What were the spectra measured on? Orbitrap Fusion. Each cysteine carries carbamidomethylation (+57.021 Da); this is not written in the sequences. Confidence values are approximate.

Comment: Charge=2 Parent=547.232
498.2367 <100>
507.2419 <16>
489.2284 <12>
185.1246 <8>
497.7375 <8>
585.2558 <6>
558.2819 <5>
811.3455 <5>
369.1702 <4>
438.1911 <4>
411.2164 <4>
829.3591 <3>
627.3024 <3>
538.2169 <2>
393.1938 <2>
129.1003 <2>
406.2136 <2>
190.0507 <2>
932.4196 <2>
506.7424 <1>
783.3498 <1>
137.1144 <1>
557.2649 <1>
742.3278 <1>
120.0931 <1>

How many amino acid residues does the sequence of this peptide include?
Length: 8 residues.

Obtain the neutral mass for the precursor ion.
The expression (m/z − 1.00728) × 2 evaluates to 1092.449 Da.

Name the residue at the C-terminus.
R, that is, arginine.

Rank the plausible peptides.
1. R(+10)SDS(ph)FPER(+10) - 0.98

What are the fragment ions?
mz,ion
185.12,y1
411.22,y3
558.28,y4
369.17,b3
627.30,y5-H3PO4
742.33,y6-H3PO4
829.36,y7-H3PO4
438.19,b4-H3PO4
585.26,b5-H3PO4
811.35,b7-H3PO4
498.24,prec-H3PO4++
538.22,prec-H2O++

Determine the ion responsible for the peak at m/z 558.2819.
Assignment for m/z 558.2819: y4, i.e. the last 4 residues (FPER), charge 1+.

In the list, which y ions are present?
y1, y3 and y4.